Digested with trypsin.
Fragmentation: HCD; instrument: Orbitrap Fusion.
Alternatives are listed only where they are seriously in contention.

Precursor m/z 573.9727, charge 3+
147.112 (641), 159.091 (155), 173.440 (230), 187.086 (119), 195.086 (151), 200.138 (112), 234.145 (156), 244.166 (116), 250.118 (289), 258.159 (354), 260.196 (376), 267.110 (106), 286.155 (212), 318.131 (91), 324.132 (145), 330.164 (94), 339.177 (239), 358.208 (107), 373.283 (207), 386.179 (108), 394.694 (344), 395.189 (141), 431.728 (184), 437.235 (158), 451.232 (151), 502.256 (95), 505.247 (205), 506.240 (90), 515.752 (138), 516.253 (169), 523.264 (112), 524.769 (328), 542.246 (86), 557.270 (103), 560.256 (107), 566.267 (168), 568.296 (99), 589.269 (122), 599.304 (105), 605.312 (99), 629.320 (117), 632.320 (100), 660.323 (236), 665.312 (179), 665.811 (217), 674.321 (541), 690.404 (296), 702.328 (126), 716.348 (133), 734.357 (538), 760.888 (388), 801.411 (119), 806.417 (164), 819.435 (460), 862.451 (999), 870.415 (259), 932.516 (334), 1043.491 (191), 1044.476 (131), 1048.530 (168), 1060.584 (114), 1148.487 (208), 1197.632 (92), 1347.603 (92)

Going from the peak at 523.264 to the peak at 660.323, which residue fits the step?
Observed 137.059, residue mass 137.059, matched to histidine (H).

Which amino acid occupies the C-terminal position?
K, that is, lysine.

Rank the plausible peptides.
* AKGHEHQLETTDILK [0.99]

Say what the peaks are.
y(1): 147.112
int(GH): 195.086
b(2): 200.138
y(2): 260.196
int(HE): 267.110
int(TTD): 318.131
int(GHE): 324.132
int(TDI): 330.164
y(3): 373.283
b(7)-NH3^2+: 386.179
b(7)^2+: 394.694
b(8)^2+: 451.232
b(5)-H2O: 505.247
b(5)-NH3: 506.240
b(9)^2+: 515.752
b(9)^2+ iso1: 516.253
b(5): 523.264
b(10)-H2O^2+: 557.270
parent-NH3^3+: 568.296
a(6): 632.320
b(6): 660.323
b(12)-H2O^2+: 665.312
b(12)-NH3^2+: 665.811
b(12)^2+: 674.321
y(6): 690.404
y(13)^2+: 760.888
y(7): 819.435
y(8): 932.516
y(9): 1060.584
y(10): 1197.632
b(12): 1347.603
Likely interfering peptide: VWKEEELSK, 2+, precursor 574.30. Ions: y(2) 234.145, b(2) 286.155, y(5) 605.312, y(6) 734.357, y(7) 862.451, y(8) 1048.530